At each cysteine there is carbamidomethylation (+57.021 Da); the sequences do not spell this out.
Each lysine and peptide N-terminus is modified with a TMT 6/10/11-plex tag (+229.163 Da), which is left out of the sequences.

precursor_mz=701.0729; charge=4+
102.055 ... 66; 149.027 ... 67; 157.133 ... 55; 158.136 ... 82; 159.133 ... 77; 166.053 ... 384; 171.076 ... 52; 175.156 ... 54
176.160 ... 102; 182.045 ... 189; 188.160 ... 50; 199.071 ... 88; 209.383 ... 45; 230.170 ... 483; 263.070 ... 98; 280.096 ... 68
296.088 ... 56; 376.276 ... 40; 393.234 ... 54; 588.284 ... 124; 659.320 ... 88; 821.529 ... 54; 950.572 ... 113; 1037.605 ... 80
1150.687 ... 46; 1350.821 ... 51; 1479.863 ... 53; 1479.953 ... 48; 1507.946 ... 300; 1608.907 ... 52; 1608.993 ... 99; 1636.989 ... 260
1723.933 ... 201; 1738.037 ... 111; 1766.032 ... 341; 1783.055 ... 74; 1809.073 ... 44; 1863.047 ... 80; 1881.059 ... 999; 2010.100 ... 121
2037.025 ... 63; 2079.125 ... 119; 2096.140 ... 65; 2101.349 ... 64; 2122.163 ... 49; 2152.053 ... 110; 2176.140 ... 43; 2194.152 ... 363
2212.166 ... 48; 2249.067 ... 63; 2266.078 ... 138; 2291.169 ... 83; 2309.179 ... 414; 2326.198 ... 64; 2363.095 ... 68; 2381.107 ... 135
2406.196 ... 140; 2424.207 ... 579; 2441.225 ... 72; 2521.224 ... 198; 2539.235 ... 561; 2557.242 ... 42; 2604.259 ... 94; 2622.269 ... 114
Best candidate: YAKESLKEEDES[Phospho]DDDNM[Oxidation] - 0.99
Mods: phosphorylation on S12 and oxidation on M17
Calculated mass: 2800.2607 Da
From protein: Proteasome subunit alpha type-3 (PSMA3, P25788)
Protein positions: 239-255
Protein's organism: Homo sapiens
Measured neutral mass: 2800.262 Da
Residues whose order the peaks leave open: A2-K3, S12-D15
Labelled peaks:
  166.053 y_1
  280.096 y_2
  393.234 b_1
  821.529 b_3
  950.572 b_4
  1037.605 b_5
  1150.687 b_6
  1507.946 b_7
  1636.989 b_8
  1766.032 b_9
  1881.059 b_10
  2010.100 b_11
  263.070 y_2-NH3
  1863.047 b_10-H2O
  2079.125 b_12-H3PO4
  2194.152 b_13-H3PO4
  2309.179 b_14-H3PO4
  2424.207 b_15-H3PO4
  1479.953 a_7
  1608.993 a_8
  1738.037 a_9
  102.055 imm E
  230.170 whole tag

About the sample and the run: Species: Homo sapiens. Sample details: strain: SPC2 induced pluripotent stem cell line; material: iPSC-derived alveolar epithelial type 2 cells; time: day 113 of differentiation; medium: CK+DCI medium, 3D Matrigel alveolospheres. The digesting enzyme was trypsin. Mass spectrometer: Q Exactive HF-X. Fragment peaks have been charge-reduced to 1+ wherever their charge could be determined.